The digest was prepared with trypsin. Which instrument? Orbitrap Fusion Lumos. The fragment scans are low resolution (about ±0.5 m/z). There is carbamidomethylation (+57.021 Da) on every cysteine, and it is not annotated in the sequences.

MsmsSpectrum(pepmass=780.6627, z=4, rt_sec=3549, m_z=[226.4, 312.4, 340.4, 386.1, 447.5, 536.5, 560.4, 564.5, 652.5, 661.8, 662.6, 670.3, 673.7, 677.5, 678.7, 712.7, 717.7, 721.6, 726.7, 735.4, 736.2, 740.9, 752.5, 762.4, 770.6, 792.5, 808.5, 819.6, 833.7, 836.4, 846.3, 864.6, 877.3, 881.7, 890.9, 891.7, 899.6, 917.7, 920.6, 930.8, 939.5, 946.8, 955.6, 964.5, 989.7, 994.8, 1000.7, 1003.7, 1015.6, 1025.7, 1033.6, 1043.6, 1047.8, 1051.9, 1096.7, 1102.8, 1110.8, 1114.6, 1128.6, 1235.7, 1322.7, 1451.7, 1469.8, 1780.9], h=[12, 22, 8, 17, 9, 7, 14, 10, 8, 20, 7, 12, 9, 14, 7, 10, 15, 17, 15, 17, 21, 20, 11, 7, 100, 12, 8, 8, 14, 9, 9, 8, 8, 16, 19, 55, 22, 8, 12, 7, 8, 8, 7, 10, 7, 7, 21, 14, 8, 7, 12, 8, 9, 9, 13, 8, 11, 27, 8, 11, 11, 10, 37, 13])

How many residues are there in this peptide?
Residues: 28.

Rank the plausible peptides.
IAIEHLDKISDSFPVDPQNTEPLIQTAK
How sure: confident, 99%

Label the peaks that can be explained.
- y7, 770.6
- b13, 1469.8
- y10, 1114.6
- y8, 899.6
- y9, 1000.7
- y7²⁺, 386.1
- b18²⁺, 1003.7
- y5, 560.4
- b15²⁺, 833.7
- b6, 677.5
- b16, 1780.9
- y10-H2O, 1096.7
- b7, 792.5
- b9, 1033.6
- b8, 920.6
- y7-H2O, 752.5
- b12, 1322.7
- b11, 1235.7
- b26²⁺ or b13-H2O, 1451.7
- b5, 564.5
- b9-H2O, 1015.6
- b10-H2O or b20-NH3²⁺, 1102.8
- b17²⁺, 939.5
- b6 isotope, 678.7
- b17-H2O²⁺, 930.8
- a5, 536.5
- b18-H2O²⁺, 994.8

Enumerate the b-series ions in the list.
b5, b6, b7, b8, b9, b11, b12, b13, b15, b16, b17 and b18.

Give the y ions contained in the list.
y5, y7, y8, y9 and y10.

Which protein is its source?
T-complex protein 1 subunit epsilon (CCT5, A0A6J0V848), residues 143 to 170.